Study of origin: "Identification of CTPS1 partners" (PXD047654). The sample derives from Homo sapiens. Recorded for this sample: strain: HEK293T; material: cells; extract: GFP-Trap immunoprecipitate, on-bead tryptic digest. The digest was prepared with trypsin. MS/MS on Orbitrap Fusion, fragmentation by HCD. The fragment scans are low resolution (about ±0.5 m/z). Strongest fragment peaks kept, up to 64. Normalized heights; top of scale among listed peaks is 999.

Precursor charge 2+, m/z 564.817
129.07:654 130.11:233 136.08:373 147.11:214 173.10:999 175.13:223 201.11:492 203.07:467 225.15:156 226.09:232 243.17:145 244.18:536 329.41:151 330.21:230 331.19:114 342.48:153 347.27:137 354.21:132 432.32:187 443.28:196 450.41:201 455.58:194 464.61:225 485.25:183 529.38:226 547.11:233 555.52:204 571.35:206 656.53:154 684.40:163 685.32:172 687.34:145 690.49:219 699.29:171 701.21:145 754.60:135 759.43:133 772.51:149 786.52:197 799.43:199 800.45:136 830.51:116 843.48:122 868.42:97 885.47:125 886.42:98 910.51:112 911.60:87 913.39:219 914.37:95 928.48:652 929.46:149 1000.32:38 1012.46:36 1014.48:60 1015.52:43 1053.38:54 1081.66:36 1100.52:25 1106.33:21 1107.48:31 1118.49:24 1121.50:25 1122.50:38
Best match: QALESDKLPK
Confidence in the match: 0.95
Chemical formula: C49H85N13O17; Protein: Hydrocephalus-inducing protein homolog (HYDIN, Q4G0P3); Residues: 2583-2592; Species: Homo sapiens
Labelled peaks: y1-H2O+ at 129.07; y1+ at 147.11; y2-H2O+ at 226.09; y2+ at 244.18; y4+ at 485.25; b5+ at 529.38; y6+ at 687.34; b7+ at 772.51; y7-NH3+ at 799.43; b8-NH3+ at 868.42; b8+ at 885.47